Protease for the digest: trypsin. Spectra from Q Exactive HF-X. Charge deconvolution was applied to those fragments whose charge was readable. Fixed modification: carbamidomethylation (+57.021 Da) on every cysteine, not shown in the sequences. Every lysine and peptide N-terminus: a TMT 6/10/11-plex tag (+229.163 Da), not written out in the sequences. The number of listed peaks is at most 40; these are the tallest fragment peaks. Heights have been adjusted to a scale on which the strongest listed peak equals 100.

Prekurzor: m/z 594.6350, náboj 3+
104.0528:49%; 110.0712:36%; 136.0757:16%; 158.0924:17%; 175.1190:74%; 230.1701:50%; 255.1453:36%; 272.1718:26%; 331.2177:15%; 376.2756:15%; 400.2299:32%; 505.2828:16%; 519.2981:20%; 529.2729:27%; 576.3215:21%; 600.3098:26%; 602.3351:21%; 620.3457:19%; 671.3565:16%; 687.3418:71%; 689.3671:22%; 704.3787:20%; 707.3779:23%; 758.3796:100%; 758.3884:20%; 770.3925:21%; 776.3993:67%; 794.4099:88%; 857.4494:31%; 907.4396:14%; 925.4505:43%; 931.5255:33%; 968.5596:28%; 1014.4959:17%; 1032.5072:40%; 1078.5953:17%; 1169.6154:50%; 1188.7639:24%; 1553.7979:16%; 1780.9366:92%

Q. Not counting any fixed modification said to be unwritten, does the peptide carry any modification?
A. Nope.

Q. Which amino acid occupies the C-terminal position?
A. Arginine [R].

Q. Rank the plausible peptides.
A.
* TSTTSSMVASAEQPR: almost certain, 99%

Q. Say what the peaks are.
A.
  104.0528 M immonium
  158.0924 y(1)-NH3
  175.1190 y(1)
  230.1701 intact tag
  255.1453 y(2)-NH3
  272.1718 y(2)
  331.2177 b(1)
  400.2299 y(3)
  519.2981 b(3)
  529.2729 y(4)
  600.3098 y(5)
  602.3351 b(4)-H2O
  620.3457 b(4)
  687.3418 y(6)
  689.3671 b(5)-H2O
  707.3779 b(5)
  758.3796 y(7)
  776.3993 b(6)-H2O
  794.4099 b(6)
  857.4494 y(8)
  907.4396 b(7)-H2O
  925.4505 b(7)